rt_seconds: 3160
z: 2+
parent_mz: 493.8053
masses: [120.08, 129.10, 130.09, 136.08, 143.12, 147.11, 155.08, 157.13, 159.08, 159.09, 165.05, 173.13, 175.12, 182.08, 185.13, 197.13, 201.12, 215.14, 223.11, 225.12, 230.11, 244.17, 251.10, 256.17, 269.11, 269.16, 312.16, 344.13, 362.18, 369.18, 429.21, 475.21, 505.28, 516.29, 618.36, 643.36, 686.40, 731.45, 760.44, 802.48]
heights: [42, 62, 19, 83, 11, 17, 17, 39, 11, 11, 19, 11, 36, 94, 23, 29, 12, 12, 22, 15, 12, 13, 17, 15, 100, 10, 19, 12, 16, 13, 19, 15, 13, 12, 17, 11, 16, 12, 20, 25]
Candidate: AIALLTTGAR
Estimated probability: 0.99
Formula: C43H79N13O13; Error: +4.1 ppm; Cleavages seen: 5 of 9; Measured neutral mass: 985.596 Da
Peak identities: 175.12 = y(1), 505.28 = y(5), 618.36 = y(6), 731.45 = y(7), 802.48 = y(8), 185.13 = b(2), 256.17 = b(3), 157.13 = a(2)

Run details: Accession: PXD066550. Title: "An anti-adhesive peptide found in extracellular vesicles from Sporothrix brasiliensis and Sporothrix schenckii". Sample origin: Sporothrix sp. Extracellular vesicles were isolated from two sporotrichosis agents, Sporothrix brasiliensis and Sporothrix schenckii, grown on solid medium, and their protein cargo was characterised by label-free proteomics to find shared and species-specific components. Three biological replicates per species were run, mostly in technical duplicate. Digestion was done with trypsin. Fragmentation was carried out by HCD, with Orbitrap Exploris 480 as the instrument.